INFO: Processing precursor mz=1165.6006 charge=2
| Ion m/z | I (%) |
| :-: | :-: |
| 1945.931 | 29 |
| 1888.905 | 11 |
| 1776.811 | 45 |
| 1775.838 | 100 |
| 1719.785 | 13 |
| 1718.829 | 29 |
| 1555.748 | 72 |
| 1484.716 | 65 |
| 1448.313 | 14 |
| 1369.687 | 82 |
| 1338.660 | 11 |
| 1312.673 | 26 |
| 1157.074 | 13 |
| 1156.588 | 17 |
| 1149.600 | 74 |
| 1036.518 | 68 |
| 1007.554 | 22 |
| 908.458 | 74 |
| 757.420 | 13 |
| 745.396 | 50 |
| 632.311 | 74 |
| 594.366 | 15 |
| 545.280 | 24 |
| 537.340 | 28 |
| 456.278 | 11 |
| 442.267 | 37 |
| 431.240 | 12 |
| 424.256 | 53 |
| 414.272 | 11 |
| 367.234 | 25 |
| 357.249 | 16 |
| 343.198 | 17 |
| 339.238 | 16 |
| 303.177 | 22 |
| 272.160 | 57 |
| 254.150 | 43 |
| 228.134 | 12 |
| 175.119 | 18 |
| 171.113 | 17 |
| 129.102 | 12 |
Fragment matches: 1775.838 is y16, 1369.687 is y12, 908.458 is y8, 1149.600 is y10, 632.311 is y6, 1555.748 is y14, 1036.518 is y9, 1484.716 is y13, 272.160 is b3, 424.256 is b5-H2O, 745.396 is y7, 254.150 is b3-H2O, 442.267 is b5, 1945.931 is y18, 1718.829 is y15, 537.340 is b6-H2O, 1312.673 is y11, 367.234 is b4-H2O, 545.280 is y5, 303.177 is y3, 175.119 is y1, 343.198 is internal ATIG, 171.113 is b2, 1156.588 is parent-H2O 2+, 594.366 is b7-H2O, 1157.074 is parent-NH3 2+, 757.420 is b8-H2O, 228.134 is internal GIG, 431.240 is y4, 414.272 is a5, 1888.905 is y17
Candidates: {"VATIGIGYADGYLQYLSNQGAR": 0.90}
Molecular formula: C104H160N28O33
Theoretical neutral mass: 2329.1703 Da
Precursor mass error: +7.0 ppm
Share of listed intensity explained: 88%

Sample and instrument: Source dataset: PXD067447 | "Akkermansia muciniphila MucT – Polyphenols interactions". The sample originates from Akkermansia muciniphila ATCC BAA-835. Recorded for this sample: strain: MucT (ATCC BAA-835); material: cells; medium: basal medium; treatment: vehicle control; time: 12 h. Protease for the digest: trypsin. Spectra were recorded on Orbitrap Exploris 480 using HCD fragmentation.